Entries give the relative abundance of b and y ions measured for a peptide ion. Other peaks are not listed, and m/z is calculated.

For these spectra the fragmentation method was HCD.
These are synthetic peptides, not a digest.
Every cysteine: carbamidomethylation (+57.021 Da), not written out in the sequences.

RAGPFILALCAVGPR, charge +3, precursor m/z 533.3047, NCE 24
<175.12, 2> y1
<272.17, 15> y2
<321.69, 13> b6(2+)
<329.19, 65> y3
<378.23, 49> b7(2+)
<386.71, 19> y7(2+)
<413.75, 52> b8(2+)
<422.23, 5> y8(2+)
<428.26, 37> y4
<470.29, 14> b9(2+)
<478.77, 6> y9(2+)
<499.30, 44> y5
<529.29, 36> b5
<550.31, 8> b10(2+)
<585.83, 13> b11(2+)
<635.36, 3> b12(2+)
<642.37, 96> b6
<659.33, 100> y6
<685.88, 1> y13(2+)
<755.46, 38> b7
<772.41, 68> y7
<826.49, 67> b8
<843.45, 59> y8
<939.58, 20> b9
<956.53, 14> y9
<1099.61, 1> b10
<1170.65, 7> b11

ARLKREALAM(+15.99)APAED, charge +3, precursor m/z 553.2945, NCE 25
<134.04, 20> y1
<263.09, 10> y2
<431.18, 14> y4
<469.80, 1> b8(2+)
<502.21, 3> y5
<505.32, 3> b9(2+)
<578.83, 13> b10(2+)
<614.35, 100> b11(2+)
<662.88, 1> b12(2+)
<698.40, 94> b13(2+)
<762.92, 51> b14(2+)

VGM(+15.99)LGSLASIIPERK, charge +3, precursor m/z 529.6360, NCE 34
<147.11, 3> y1
<157.10, 3> b2
<265.16, 8> y4(2+)
<303.21, 4> y2
<304.13, 7> b3
<321.70, 2> y5(2+)
<417.22, 2> b4
<421.76, 1> y7(2+)
<432.26, 2> y3
<457.28, 2> y8(2+)
<513.82, 1> y9(2+)
<529.31, 100> y4
<561.27, 1> b6
<585.85, 6> y11(2+)
<642.39, 25> y5
<674.35, 2> b7
<715.91, 1> y13(2+)
<744.42, 5> y14(2+)
<745.39, 3> b8
<755.48, 7> y6
<832.42, 2> b9
<842.51, 16> y7
<913.55, 11> y8
<1026.63, 2> y9
<1113.66, 1> y10
<1170.68, 3> y11

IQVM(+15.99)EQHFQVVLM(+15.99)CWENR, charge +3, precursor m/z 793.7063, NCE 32
<175.12, 12> y1
<242.15, 100> b2
<289.16, 25> y2
<341.22, 15> b3
<418.20, 13> y3
<456.18, 7> y6(2+)
<512.72, 3> y7(2+)
<515.24, 7> b8(2+)
<562.25, 9> y8(2+)
<579.27, 27> b9(2+)
<604.28, 22> y4
<611.79, 3> y9(2+)
<628.81, 21> b10(2+)
<678.34, 3> b11(2+)
<764.31, 49> y5
<808.40, 4> b13(2+)
<817.88, 9> y12(2+)
<881.91, 3> y13(2+)
<882.41, 12> b7
<911.35, 39> y6
<1019.95, 13> y15(2+)
<1024.43, 49> y7
<1029.48, 7> b8
<1069.48, 30> y16(2+)
<1123.50, 30> y8
<1133.51, 4> y17(2+)
<1222.57, 15> y9
<1256.61, 9> b10
<1350.63, 9> y10
<1497.70, 4> y11

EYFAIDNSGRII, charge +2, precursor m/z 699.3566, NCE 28
<132.10, 2> y1
<245.19, 4> y2
<293.11, 48> b2
<401.29, 3> y3
<440.18, 27> b3
<444.25, 5> y8(2+)
<458.31, 11> y4
<479.77, 2> y9(2+)
<511.22, 22> b4
<545.34, 13> y5
<553.30, 10> y10(2+)
<624.30, 4> b5
<634.84, 1> y11(2+)
<659.38, 28> y6
<774.41, 100> y7
<887.49, 60> y8
<958.53, 50> y9
<1105.60, 31> y10
<1153.53, 3> b10

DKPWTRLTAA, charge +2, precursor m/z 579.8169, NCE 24
<161.09, 4> y2
<244.13, 42> b2
<262.14, 1> y3
<449.25, 3> b7(2+)
<458.26, 85> y8(2+)
<499.77, 13> b8(2+)
<522.30, 18> y9(2+)
<527.26, 2> b4
<531.32, 1> y5
<535.29, 15> b9(2+)
<632.37, 6> y6
<818.45, 9> y7
<897.49, 2> b7
<915.50, 100> y8
<998.54, 2> b8

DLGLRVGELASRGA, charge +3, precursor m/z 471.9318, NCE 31
<229.12, 13> b2
<286.14, 19> b3
<303.18, 2> y3
<399.22, 4> b4
<430.24, 1> y9(2+)
<508.29, 55> y10(2+)
<564.83, 11> y11(2+)
<593.34, 100> y12(2+)

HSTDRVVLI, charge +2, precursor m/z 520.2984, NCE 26
<132.10, 10> y1
<225.10, 33> b2
<245.19, 13> y2
<299.14, 2> b5(2+)
<348.67, 7> b6(2+)
<398.21, 52> b7(2+)
<441.17, 3> b4
<454.75, 100> b8(2+)
<597.27, 1> b5
<599.42, 6> y5
<696.34, 3> b6
<714.45, 5> y6
<795.41, 21> b7
<815.50, 50> y7
<902.53, 88> y8
<908.49, 9> b8

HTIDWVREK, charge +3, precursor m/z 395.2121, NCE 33
<147.11, 24> y1
<239.11, 72> b2
<266.17, 4> y4(2+)
<276.16, 7> y2
<327.16, 2> b5(2+)
<352.20, 13> b3
<359.21, 18> y5(2+)
<416.72, 4> y6(2+)
<432.26, 73> y3
<454.74, 8> b7(2+)
<467.22, 60> b4
<473.26, 3> y7(2+)
<519.26, 14> b8(2+)
<523.79, 3> y8(2+)
<531.32, 100> y4
<653.30, 5> b5
<717.40, 49> y5
<832.43, 71> y6
<945.52, 3> y7

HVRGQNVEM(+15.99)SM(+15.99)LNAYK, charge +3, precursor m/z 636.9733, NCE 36
<147.11, 39> y1
<237.13, 14> b2
<289.66, 6> b5(2+)
<310.18, 34> y2
<346.68, 100> b6(2+)
<381.21, 13> y3
<393.24, 4> b3
<396.22, 49> b7(2+)
<460.74, 47> b8(2+)
<495.26, 19> y4
<534.26, 18> b9(2+)
<577.77, 19> b10(2+)
<578.32, 14> b5
<608.34, 13> y5
<651.29, 11> b11(2+)
<692.36, 68> b6
<707.83, 5> b12(2+)
<755.38, 4> y6
<764.85, 12> b13(2+)
<791.43, 15> b7
<842.41, 16> y7
<920.47, 22> b8
<989.44, 5> y8

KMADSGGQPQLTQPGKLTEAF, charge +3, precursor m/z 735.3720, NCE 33
<166.09, 65> y1
<237.12, 25> y2
<260.14, 4> b2
<324.14, 2> b7(2+)
<331.18, 5> b3
<366.17, 2> y3
<388.17, 5> b8(2+)
<431.74, 12> y8(2+)
<436.70, 9> b9(2+)
<446.21, 12> b4
<467.21, 1> y4
<500.73, 12> b10(2+)
<533.24, 5> b5
<557.27, 7> b11(2+)
<590.26, 6> b6
<607.80, 9> b12(2+)
<647.28, 12> b7
<671.82, 1> b13(2+)
<708.39, 5> y6
<715.39, 5> y13(2+)
<765.41, 6> y7
<775.34, 100> b8
<862.47, 73> y8
<869.45, 3> b17(2+)
<872.39, 4> b9
<919.98, 1> b18(2+)
<990.53, 2> y9
<1000.45, 22> b10
<1038.51, 2> y20(2+)
<1091.57, 6> y10
<1113.54, 6> b11
<1204.66, 2> y11
<1214.58, 3> b12
<1342.64, 4> b13